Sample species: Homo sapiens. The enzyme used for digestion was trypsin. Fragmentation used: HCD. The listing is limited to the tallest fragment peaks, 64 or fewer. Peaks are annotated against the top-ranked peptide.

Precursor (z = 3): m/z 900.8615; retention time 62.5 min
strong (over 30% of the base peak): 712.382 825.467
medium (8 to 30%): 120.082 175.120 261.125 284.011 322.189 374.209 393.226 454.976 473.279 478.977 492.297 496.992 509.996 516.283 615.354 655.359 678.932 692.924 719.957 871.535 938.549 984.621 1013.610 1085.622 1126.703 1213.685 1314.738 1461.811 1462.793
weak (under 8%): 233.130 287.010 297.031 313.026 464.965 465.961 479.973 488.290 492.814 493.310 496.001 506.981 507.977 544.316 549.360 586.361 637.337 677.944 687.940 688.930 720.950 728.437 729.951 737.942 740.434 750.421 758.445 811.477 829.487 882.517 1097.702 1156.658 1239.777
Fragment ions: 120.082 F immonium, 175.120 y1, 233.130 PY-CO internal, 261.125 PY internal, 322.189 y2, 374.209 PYL internal, 393.226 y3, 473.279 PYLV internal, 488.290 a5, 492.297 y4, 516.283 b5, 586.361 PYLVL internal, 615.354 b6, 655.359 y5, 712.382 y6, 728.437 b7, 811.477 b8-H2O, 825.467 y7, 829.487 b8, 882.517 b9-H2O, 938.549 y8, 1013.610 b10, 1085.622 y9, 1126.703 b11, 1156.658 y10, 1213.685 y11, 1239.777 b12, 1314.738 y12, 1461.811 y13
Candidates:
- AAPYLVLTALLIFTGAFLLGYVAFR, firm
PTMs: none; Calculated mass: 2699.5455 Da; Precursor error: +6.4 ppm; Bonds covered: 19 of 24; Protein: Transferrin receptor protein 2 (TFR2, Q9UP52); Protein positions: 81-105; Species: Homo sapiens; Order taken from the database: A1-L5, A9-L10